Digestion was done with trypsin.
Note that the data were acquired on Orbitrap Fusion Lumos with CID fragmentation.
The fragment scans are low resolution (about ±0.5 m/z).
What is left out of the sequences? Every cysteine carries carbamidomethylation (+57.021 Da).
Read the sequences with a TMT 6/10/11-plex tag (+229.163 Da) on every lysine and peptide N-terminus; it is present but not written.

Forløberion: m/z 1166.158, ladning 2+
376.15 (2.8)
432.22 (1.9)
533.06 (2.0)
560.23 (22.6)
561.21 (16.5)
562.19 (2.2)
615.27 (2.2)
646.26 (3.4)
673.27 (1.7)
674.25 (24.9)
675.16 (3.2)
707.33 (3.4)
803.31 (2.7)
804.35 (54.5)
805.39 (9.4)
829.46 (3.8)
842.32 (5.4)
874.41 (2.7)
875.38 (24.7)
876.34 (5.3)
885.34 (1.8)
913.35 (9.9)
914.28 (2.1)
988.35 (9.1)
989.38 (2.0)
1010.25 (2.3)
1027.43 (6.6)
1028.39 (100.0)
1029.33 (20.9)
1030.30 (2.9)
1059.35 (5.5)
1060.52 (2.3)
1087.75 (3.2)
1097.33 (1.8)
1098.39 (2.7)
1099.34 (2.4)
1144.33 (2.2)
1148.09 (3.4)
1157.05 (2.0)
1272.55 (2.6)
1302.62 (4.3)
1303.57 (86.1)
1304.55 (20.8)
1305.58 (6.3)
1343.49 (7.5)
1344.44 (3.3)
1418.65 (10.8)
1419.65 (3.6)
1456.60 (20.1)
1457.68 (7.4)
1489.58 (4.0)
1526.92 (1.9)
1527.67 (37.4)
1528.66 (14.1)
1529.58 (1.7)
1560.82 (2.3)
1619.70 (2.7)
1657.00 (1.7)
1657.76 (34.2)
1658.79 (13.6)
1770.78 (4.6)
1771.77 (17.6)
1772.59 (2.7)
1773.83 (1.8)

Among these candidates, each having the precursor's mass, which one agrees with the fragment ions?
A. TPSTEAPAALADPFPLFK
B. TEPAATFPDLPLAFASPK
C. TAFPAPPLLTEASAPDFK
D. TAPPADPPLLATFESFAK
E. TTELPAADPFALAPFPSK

E - TTELPAADPFALAPFPSK. Matching the b and y ions to the spectrum gives 4 for A, 5 for B, 2 for C, 1 for D and 25 for E.

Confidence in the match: near certain, 99%
Peaks accounted for:
1028.39  b8
1303.57  y10
804.35  y5
1527.67  b13
1657.76  y14
674.25  b4
875.38  y6
560.23  y3
1029.33  b8 13C
1304.55  y10 13C
1456.60  b12
1771.77  b15
561.21  b3
1528.66  b13 13C
1658.79  y14 13C
1418.65  y11
913.35  b7
805.39  y5 13C
988.35  y7
1343.49  b11
1457.68  b12 13C
1059.35  y8
842.32  b6
876.34  y6 13C
1770.78  y15
1489.58  y12
829.46  y14²⁺
1419.65  y11 13C
646.26  a4
707.33  y4
1344.44  b11 13C
675.16  b4 13C
376.15  y1
1772.59  b15 13C
1272.55  b10
1060.52  y8 13C
1010.25  b8-H2O
1560.82  y13
562.19  b3 13C
914.28  b7 13C
989.38  y7 13C
885.34  a7